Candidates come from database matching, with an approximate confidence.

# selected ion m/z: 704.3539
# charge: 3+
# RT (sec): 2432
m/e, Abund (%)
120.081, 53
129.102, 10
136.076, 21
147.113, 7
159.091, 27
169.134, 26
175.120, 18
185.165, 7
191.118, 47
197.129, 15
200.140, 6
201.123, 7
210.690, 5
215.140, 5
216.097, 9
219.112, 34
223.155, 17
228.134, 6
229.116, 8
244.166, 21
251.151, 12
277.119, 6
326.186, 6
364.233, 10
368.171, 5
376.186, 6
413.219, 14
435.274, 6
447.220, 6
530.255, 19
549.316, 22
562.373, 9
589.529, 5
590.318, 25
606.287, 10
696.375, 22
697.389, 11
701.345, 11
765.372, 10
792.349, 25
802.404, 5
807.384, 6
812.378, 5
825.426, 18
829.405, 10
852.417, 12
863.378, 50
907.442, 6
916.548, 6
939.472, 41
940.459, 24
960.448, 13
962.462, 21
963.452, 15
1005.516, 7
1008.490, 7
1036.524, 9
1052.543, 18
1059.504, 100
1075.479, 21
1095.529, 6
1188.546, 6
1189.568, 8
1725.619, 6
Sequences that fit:
#1 HILANFENLPVAGEYMHR (prob. 0.99)
Formula: C95H143N27O26S
Monoisotopic mass: 2110.0418 Da
Precursor error: -0.9 ppm
From protein: Quinone-dependent D-lactate dehydrogenase (dld, P06149)
Peaks accounted for: 1059.50 [y9], 120.08 [Imm-F], 863.38 [y7], 939.47 [b8], 169.13 [int PV-CO], 792.35 [y6], 549.32 [b5], 696.38 [b6], 962.46 [y8], 136.08 [Imm-Y], 530.26 [y9 2+], 1052.54 [b9], 175.12 [y1], 825.43 [b7], 223.16 [a2], 197.13 [int PV], 413.22 [b7 2+], 960.45 [b17-NH3 2+], 251.15 [b2], 606.29 [y4], 364.23 [b3], 435.27 [b4], 277.12 [int FE], 200.14 [int NL-CO], 228.13 [int NL], 368.17 [y5 2+]

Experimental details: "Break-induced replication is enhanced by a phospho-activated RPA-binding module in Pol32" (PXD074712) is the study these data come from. Organisms in this study: Escherichia coli and Saccharomyces cerevisiae. Sample conditions: material: recombinant Trx-Pol32 RBM (aa 248-264) fusion protein expressed in E. coli; treatment: in vitro kinase reaction with TAP-tagged Cka2. The protease used was trypsin. The mass spectrometer used was Orbitrap Exploris 480, with HCD as the fragmentation method.